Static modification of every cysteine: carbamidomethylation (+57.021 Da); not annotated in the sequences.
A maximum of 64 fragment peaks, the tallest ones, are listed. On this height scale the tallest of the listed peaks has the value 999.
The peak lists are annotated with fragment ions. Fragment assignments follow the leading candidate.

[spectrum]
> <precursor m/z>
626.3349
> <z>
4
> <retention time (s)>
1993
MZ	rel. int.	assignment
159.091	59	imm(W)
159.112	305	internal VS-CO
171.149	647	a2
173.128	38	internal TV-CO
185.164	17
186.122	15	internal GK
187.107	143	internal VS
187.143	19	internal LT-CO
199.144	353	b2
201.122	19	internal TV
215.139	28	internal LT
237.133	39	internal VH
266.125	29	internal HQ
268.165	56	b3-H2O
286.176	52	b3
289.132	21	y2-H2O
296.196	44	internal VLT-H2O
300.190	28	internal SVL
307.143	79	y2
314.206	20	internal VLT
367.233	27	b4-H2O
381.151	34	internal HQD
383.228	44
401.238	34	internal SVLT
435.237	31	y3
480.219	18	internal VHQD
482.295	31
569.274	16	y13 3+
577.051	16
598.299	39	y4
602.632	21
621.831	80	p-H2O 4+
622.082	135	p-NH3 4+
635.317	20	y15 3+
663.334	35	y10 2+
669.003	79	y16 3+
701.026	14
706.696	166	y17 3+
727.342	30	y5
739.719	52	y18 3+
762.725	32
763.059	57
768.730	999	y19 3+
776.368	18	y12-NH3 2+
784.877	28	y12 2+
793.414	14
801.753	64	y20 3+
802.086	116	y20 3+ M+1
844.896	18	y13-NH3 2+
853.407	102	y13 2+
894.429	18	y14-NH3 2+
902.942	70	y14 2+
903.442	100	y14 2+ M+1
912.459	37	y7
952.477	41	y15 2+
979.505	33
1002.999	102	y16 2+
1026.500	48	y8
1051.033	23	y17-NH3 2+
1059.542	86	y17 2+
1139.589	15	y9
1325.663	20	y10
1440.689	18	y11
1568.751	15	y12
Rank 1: VVSVLTVVHQDWLNGKEYKCK, probability 99%
Molecular formula: C113H180N30O32S
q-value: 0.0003
Measured neutral mass: 2501.310 Da
Order taken from the database: G15-K16, C20-K21

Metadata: Proteolysis was carried out with trypsin. Fragment ions were generated by HCD.